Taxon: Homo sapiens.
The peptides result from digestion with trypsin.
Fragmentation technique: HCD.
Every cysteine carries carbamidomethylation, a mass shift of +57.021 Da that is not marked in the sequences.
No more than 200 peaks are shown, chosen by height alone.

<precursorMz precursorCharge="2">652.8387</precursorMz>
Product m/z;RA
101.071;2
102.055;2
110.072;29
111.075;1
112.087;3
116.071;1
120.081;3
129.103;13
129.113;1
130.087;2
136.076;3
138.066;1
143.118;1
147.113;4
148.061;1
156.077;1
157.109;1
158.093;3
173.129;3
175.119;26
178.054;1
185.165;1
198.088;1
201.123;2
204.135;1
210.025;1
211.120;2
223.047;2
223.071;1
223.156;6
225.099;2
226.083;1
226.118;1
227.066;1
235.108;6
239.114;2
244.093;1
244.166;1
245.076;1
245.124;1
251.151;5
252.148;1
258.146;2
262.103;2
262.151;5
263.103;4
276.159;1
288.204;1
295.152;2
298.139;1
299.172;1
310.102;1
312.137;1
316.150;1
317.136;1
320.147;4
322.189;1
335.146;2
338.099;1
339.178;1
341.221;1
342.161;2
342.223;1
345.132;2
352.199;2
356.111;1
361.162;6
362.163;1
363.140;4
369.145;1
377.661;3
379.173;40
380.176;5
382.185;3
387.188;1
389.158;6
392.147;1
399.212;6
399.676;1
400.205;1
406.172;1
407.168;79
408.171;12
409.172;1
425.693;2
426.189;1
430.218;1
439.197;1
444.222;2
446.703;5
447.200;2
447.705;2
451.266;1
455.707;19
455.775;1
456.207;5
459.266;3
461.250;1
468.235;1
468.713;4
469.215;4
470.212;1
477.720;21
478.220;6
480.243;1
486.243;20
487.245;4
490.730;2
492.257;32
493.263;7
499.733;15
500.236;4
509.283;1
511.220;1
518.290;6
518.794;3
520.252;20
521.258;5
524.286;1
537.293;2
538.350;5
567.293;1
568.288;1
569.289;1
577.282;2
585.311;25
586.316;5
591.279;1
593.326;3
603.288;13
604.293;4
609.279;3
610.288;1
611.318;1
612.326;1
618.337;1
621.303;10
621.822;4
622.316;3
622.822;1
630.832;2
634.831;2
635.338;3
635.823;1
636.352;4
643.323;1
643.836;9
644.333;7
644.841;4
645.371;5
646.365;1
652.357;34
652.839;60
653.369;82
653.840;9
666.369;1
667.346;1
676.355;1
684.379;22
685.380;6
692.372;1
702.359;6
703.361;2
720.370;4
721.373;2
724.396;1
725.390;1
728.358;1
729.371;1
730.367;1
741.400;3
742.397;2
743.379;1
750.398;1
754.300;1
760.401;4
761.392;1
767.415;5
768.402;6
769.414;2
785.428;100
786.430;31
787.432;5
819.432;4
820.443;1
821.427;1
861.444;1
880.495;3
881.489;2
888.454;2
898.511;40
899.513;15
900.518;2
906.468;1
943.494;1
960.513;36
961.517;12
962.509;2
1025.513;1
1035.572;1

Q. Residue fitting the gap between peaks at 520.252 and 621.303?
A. The spacing comes out at 101.051. That corresponds to threonine (T), residue mass 101.048.

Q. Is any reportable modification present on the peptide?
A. Yes. Mods: cyclisation to pyroglutamate on the N-terminus.

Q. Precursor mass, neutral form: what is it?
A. 1303.663 Da [(m/z − 1.00728) × 2].

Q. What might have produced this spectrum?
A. [Gln->pyro-Glu]-QGTHITVVSHSR
Posterior probability: 99%

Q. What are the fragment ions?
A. 175.119 -> y1, 262.151 -> y2, 399.212 -> y3, 486.243 -> y4, 585.311 -> y5, 684.379 -> y6, 785.428 -> y7, 898.511 -> y8, 1035.572 -> y9, 518.290 -> y9++, 407.168 -> b4, 520.252 -> b5, 621.303 -> b6, 720.370 -> b7, 819.432 -> b8, 906.468 -> b9, 157.109 -> y1-H2O, 158.093 -> y1-NH3, 245.124 -> y2-NH3, 382.185 -> y3-NH3, 468.235 -> y4-H2O, 469.215 -> y4-NH3, 568.288 -> y5-NH3, 666.369 -> y6-H2O, 767.415 -> y7-H2O, 768.402 -> y7-NH3, 880.495 -> y8-H2O, 509.283 -> y9-H2O++, 389.158 -> b4-H2O, 603.288 -> b6-H2O, 702.359 -> b7-H2O, 888.454 -> b9-H2O, 1025.513 -> b10-H2O, 379.173 -> a4, 492.257 -> a5, 692.372 -> a7, 643.836 -> precursor-H2O++, 652.839 -> precursor++, 173.129 -> int(TV-CO), 201.123 -> int(TV), 211.120 -> int(TH-CO), 223.156 -> int(HI-CO), 225.099 -> int(SH), 239.114 -> int(TH), 251.151 -> int(HI), 352.199 -> int(THI), 451.266 -> int(HITV), 101.071 -> imm(Q), 110.072 -> imm(H), 112.087 -> imm(R-NH3), 129.113 -> imm(R), 111.075 -> imm(H) 13C, 380.176 -> a4 13C, 408.171 -> b4 13C, 409.172 -> b4 13C2, 487.245 -> y4 13C, 493.263 -> a5 13C, 518.794 -> y9++ 13C, 521.258 -> b5 13C, 569.289 -> y5-NH3 13C, 586.316 -> y5 13C, 604.293 -> b6-H2O 13C, 644.333 -> precursor-H2O++ 13C, 685.380 -> y6 13C, 703.361 -> b7-H2O 13C, 721.373 -> b7 13C, 786.430 -> y7 13C, 787.432 -> y7 13C2, 820.443 -> b8 13C, 899.513 -> y8 13C, 900.518 -> y8 13C2

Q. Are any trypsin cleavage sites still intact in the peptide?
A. None present.

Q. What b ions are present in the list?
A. b4, b5, b6, b7, b8 and b9.